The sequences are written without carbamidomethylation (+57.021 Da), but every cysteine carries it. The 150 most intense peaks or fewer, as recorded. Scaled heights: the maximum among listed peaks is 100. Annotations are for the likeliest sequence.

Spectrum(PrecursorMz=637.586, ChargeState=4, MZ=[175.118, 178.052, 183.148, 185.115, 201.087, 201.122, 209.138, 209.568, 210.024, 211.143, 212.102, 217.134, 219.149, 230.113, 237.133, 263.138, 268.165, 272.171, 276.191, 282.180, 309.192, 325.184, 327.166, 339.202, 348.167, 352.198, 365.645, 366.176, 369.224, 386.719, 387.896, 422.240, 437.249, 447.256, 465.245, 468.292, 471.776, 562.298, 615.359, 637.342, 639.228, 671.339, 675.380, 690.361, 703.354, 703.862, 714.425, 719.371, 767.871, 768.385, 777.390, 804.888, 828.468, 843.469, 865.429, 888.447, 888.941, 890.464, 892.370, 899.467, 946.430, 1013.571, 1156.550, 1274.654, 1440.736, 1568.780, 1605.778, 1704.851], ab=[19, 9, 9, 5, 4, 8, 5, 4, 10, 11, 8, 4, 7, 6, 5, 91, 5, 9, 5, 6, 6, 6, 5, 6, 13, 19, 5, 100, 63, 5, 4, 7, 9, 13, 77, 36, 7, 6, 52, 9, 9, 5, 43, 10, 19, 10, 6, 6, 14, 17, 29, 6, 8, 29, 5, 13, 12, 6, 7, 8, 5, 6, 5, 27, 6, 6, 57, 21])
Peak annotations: none made
Proposed peptide: none found

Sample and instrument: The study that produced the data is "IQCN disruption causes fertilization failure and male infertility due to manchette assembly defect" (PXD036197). The specimen is from Mus musculus. Experimental condition: strain: C57BL/6J; material: testis; time: 8 weeks of age; extract: calmodulin immunoprecipitation eluate. Protein digestion was performed with trypsin. Instrument of acquisition: Q Exactive HF. Processing: isotope clusters collapsed and converted to charge 1; other peaks left as measured.